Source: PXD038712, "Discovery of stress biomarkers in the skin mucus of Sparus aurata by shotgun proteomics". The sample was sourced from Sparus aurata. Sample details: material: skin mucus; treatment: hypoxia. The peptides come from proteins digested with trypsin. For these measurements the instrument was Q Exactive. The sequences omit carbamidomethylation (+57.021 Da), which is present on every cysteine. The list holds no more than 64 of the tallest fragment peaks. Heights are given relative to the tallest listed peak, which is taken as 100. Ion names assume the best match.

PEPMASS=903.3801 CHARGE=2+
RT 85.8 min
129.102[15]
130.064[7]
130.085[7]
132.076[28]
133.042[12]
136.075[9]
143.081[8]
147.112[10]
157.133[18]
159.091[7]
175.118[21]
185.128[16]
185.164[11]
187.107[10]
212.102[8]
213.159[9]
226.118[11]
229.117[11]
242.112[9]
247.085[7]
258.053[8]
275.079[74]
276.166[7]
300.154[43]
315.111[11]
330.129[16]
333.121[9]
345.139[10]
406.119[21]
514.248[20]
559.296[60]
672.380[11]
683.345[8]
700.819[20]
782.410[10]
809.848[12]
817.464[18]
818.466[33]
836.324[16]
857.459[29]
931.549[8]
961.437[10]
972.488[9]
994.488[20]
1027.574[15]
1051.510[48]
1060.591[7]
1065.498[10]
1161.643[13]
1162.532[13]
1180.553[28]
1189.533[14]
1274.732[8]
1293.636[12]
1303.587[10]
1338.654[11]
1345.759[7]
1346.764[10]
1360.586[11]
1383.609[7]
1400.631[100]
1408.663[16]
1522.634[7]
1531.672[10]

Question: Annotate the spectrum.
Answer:
y12: 1400.631
b2: 275.079
y4: 559.296
y7: 857.459
y1: 175.118
b3: 406.119
y12²⁺: 700.819
y10: 1189.533
immonium C(cam): 133.042
y5: 672.380
y13: 1531.672
y11: 1303.587
y8: 972.488
b2-NH3: 258.053
y12-NH3: 1383.609
a2: 247.085
immonium W: 159.091
y2: 276.166

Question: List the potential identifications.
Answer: NCMPNGCDGQLPWTR (prob. 99%)

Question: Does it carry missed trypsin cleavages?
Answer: It has none.